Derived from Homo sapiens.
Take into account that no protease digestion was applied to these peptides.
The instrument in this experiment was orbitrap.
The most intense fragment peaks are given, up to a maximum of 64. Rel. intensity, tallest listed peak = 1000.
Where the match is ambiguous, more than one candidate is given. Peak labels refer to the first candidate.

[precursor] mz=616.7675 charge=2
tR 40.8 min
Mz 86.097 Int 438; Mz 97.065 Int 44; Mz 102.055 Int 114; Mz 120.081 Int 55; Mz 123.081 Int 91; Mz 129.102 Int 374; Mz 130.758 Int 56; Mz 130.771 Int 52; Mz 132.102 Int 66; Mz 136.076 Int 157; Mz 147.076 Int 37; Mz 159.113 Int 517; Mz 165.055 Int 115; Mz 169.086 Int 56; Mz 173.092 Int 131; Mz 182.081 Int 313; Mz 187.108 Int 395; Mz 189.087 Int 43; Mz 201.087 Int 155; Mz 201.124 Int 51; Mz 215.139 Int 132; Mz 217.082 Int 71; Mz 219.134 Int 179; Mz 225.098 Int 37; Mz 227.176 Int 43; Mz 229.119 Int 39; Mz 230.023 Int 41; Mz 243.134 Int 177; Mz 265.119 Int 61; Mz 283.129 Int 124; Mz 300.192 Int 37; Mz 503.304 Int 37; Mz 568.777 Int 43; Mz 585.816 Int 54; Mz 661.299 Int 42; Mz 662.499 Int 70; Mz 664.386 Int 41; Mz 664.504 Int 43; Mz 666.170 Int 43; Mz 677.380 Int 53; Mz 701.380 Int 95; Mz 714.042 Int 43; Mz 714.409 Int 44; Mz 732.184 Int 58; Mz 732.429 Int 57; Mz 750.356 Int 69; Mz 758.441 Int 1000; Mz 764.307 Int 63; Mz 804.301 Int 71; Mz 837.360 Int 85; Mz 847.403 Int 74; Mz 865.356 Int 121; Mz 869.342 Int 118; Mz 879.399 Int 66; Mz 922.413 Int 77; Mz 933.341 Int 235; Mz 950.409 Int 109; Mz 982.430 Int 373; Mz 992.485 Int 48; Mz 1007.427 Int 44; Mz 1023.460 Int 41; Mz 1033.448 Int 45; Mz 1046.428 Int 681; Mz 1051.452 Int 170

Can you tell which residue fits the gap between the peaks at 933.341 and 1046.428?
The interval measures 113.087 and matches leucine or isoleucine (L/I), residue mass 113.084.

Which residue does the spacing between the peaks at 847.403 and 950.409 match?
The peaks are 103.006 apart, matching cysteine (C) with residue mass 103.009.

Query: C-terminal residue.
Tyrosine, symbol Y.

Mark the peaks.
182.081 y(1); 283.129 y(2); 804.301 y(6); 933.341 y(7); 1046.428 y(8); 187.108 b(2); 300.192 b(3); 847.403 b(7); 950.409 b(8); 1051.452 b(9); 265.119 y(2)-H2O; 869.342 y(7)-CH4SO; 982.430 y(8)-CH4SO; 1033.448 b(9)-H2O; 159.113 a(2); 922.413 a(8); 1023.460 a(9); 215.139 internal IE-CO; 243.134 internal IE; 86.097 immonium L/I; 102.055 immonium E; 136.076 immonium Y

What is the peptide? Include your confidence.
SVIERDM[Oxidation]CTY (prob. 99%)

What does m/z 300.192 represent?
m/z 300.192 represents b(3), namely the first 3 residues (SVI), charge 1+.